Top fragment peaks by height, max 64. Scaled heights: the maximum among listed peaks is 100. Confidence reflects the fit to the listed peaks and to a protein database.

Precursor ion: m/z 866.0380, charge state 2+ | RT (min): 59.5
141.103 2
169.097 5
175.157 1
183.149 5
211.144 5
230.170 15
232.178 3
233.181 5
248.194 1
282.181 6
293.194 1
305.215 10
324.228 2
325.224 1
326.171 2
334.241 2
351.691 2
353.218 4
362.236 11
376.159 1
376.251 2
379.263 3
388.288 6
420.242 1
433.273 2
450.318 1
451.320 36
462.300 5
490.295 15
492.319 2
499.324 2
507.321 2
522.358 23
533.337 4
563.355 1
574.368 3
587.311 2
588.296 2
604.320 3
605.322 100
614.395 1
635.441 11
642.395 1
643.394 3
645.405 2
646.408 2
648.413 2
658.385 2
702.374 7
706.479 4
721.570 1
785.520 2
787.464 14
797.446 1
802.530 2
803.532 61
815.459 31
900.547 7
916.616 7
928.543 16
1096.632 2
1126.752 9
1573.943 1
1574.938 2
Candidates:
1) (tmtpro)-GQDPIIPALAK(tmtpro) 99%
PTMs: a TMTpro tag on the N-terminus and a TMTpro tag on K11 | Elemental formula: C67[13C]14H137N15[15N]4O21 | Monoisotopic mass: 1730.0588 Da | Error: +1.6 ppm | Bonds covered: 10 of 10 | Species: Rattus norvegicus | Observed mass: 1730.061 Da | Stretches of unproven order: none
Fragment ions:
141.103 2 int. PA-CO
169.097 5 int. PA
175.157 1 n/a
183.149 5 int. PI-CO
211.144 5 int. PI
230.170 15 n/a
232.178 3 n/a
233.181 5 n/a
248.194 1 n/a
282.181 6 int. IPA
293.194 1 n/a
305.215 10 whole tag
324.228 2 int. PII
325.224 1 n/a
326.171 2 int. DPI
334.241 2 a1+
351.691 2 n/a
353.218 4 int. PALA
362.236 11 b1+
376.159 1 n/a
376.251 2 n/a
379.263 3 n/a
388.288 6 n/a
420.242 1 n/a
433.273 2 n/a
450.318 1 n/a
451.320 36 y1+
462.300 5 a2+
490.295 15 b2+
492.319 2 int. PIIPA
499.324 2 n/a
507.321 2 n/a
522.358 23 y2+
533.337 4 n/a
563.355 1 n/a
574.368 3 n/a
587.311 2 b3-H2O+
588.296 2 b3-NH3+
604.320 3 n/a
605.322 100 b3+
614.395 1 n/a
635.441 11 y3+
642.395 1 n/a
643.394 3 n/a
645.405 2 n/a
646.408 2 n/a
648.413 2 n/a
658.385 2 n/a
702.374 7 b4+
706.479 4 y4+
721.570 1 n/a
785.520 2 n/a
787.464 14 a5+
797.446 1 b5-H2O+
802.530 2 n/a
803.532 61 y5+
815.459 31 b5+
900.547 7 a6+
916.616 7 y6+
928.543 16 b6+
1096.632 2 b8+
1126.752 9 y8+
1573.943 1 n/a
1574.938 2 n/a

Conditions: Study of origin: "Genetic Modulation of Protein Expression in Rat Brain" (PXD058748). Sample origin: Rattus norvegicus. Experimental condition: material: whole brain. Digestion protease: trypsin. Fragmentation: HCD; instrument: Orbitrap Fusion.